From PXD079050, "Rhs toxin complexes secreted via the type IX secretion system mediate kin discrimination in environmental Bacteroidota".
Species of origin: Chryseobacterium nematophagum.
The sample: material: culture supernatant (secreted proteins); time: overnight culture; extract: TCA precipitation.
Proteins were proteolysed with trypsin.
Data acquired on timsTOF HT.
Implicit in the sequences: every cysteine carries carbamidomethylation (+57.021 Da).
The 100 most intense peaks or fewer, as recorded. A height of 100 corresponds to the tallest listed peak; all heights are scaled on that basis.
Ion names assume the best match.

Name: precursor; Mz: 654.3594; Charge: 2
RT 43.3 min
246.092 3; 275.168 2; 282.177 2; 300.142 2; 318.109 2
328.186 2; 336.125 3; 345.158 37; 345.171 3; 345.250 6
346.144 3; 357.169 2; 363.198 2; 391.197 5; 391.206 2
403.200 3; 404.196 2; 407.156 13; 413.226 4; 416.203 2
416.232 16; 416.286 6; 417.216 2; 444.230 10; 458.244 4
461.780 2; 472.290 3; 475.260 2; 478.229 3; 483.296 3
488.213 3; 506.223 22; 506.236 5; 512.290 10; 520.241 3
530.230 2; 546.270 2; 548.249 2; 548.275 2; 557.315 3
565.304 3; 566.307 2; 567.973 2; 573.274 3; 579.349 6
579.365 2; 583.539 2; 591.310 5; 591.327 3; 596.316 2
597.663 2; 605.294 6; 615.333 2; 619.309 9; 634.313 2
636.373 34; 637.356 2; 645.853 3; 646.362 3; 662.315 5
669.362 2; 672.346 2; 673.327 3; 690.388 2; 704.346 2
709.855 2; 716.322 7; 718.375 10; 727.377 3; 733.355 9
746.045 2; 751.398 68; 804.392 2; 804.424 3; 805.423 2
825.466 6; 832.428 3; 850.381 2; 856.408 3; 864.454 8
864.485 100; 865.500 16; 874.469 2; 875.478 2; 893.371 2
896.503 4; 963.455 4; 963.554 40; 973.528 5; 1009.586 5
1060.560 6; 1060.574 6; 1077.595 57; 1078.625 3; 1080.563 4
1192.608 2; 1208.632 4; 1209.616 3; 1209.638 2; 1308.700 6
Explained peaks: y3+ 345.250, y4+ 416.286, y5+ 579.349, y6+ 636.373, y7+ 751.398, y8+ 864.485, y9+ 963.554, y10+ 1077.595, y11+ 1208.632, b3+ 345.158, b4+ 444.230, b5+ 557.315, b6+ 672.346, b9+ 963.455, y10-NH3+ 1060.574, y11-NH3++ 596.316, a4+ 416.232, prec-NH3++ 645.853, internal-MN 246.092, internal-VLD 328.186, internal-GYAV 391.197, internal-DGYA 407.156, internal-MNVL 458.244, y11+ 13C 1209.638
Hits:
- VMNVLDGYAVVK (99%)
Backbone bonds with an ion: 9 of 11
Stretches of unproven order: V10-K12